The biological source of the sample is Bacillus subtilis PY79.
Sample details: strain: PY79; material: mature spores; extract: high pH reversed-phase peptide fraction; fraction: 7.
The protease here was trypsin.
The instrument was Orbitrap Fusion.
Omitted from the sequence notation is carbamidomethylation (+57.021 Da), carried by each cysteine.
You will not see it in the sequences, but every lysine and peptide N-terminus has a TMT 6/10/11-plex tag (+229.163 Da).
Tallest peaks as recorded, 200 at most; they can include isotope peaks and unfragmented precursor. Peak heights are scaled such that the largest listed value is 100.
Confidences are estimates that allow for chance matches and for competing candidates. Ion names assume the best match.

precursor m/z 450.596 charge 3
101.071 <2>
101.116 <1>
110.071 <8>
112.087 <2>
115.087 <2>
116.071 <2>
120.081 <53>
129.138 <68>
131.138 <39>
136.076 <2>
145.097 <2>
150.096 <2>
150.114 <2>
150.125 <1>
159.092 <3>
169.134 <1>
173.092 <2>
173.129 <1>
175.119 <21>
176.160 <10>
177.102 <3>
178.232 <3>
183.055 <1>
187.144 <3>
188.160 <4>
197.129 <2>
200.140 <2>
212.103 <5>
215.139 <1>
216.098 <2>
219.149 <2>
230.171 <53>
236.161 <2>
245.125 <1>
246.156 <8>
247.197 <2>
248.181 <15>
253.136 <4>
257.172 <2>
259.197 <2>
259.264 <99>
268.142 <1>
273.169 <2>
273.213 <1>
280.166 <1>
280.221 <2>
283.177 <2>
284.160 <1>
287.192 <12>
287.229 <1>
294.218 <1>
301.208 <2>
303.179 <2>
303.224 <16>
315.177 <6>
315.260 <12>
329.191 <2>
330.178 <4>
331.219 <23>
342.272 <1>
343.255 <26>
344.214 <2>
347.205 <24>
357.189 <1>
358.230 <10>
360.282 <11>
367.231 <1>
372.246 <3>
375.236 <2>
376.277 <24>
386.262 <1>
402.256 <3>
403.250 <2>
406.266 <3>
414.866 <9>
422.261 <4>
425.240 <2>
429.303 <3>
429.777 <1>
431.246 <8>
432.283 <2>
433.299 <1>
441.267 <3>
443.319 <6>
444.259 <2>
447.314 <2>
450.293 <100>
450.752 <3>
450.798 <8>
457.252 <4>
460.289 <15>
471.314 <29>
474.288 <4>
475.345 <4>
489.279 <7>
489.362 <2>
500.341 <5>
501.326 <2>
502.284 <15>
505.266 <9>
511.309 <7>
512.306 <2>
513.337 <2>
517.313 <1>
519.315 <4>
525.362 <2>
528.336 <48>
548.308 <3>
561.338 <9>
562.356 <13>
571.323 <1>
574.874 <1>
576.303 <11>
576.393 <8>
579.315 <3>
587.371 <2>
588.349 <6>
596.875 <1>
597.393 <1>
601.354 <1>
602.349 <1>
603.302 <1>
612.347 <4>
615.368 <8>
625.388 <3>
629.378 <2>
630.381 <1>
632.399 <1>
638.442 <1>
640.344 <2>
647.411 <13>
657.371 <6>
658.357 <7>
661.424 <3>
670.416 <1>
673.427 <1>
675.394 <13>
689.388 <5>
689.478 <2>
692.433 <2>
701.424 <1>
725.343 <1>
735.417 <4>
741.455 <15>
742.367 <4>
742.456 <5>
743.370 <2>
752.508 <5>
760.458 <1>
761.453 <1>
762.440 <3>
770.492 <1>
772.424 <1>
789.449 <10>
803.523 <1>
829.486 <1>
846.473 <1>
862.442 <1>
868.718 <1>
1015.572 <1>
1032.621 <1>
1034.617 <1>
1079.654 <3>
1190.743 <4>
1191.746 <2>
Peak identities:
101.07 → imm(Q)
112.09 → imm(R-NH3)
120.08 → imm(F)
129.14 → reporter
131.14 → reporter
175.12 → y1
230.17 → whole tag
246.16 → y2
315.26 → a1
329.19 → y3-H2O
330.18 → y3-NH3
343.26 → b1
347.21 → y3
443.32 → a2
460.29 → y4
471.31 → b2
500.34 → a3
511.31 → b3-NH3
528.34 → b3
561.34 → y5
657.37 → y6-H2O
658.36 → y6-NH3
675.39 → parent²⁺
761.45 → a5
772.42 → b5-NH3
789.45 → b5
862.44 → y8-NH3
Candidates, best first:
1. IQGFNTLTAR	99%
Formula: C57[13C]4H101N16[15N]O17
Share of listed intensity explained: 40%
Backbone bonds with an ion: 8 of 9
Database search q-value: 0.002
Protein: Inner spore coat protein H (cotH, Q45535)
Position in protein: 272-281
Taxon: Bacillus subtilis